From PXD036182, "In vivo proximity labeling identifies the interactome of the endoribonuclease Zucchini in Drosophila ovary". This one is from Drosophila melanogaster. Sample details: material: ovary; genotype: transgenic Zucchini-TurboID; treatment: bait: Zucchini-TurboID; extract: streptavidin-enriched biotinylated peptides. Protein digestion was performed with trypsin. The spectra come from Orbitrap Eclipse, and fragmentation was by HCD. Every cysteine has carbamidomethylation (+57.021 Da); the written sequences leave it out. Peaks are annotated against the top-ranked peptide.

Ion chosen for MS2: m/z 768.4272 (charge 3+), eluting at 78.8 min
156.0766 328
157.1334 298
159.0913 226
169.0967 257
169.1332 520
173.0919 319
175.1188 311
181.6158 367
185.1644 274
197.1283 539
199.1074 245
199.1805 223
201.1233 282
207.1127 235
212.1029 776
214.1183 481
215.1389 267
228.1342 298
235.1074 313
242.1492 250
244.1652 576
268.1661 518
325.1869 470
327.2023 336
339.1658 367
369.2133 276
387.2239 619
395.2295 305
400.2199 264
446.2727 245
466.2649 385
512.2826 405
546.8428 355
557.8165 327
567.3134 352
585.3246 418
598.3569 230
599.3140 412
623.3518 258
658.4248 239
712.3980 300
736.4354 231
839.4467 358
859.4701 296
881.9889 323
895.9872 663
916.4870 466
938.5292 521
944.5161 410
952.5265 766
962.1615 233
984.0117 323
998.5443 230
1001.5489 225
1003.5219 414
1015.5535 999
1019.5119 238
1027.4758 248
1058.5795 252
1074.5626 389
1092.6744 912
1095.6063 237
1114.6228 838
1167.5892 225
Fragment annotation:
387.2239 y4
585.3246 y6
214.1183 b2
327.2023 b3
598.3569 b6
944.5161 b9
1015.5535 b10
173.0919 y2-H2O
369.2133 y4-H2O
567.3134 y6-H2O
Proposed peptides:
  VNLTGIFQAAYTAGVVLPTPVAT (90%)
Formula: C107H171N25O31
Error: +1.1 ppm
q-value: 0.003
Taxon: Drosophila melanogaster
Measured neutral mass: 2302.260 Da
Cleavage: one end was not made by the enzyme
Residues whose order the peaks leave open: V1-N2, T4-I6, F7-A9, Y11-L17, P18-T19, P20-T23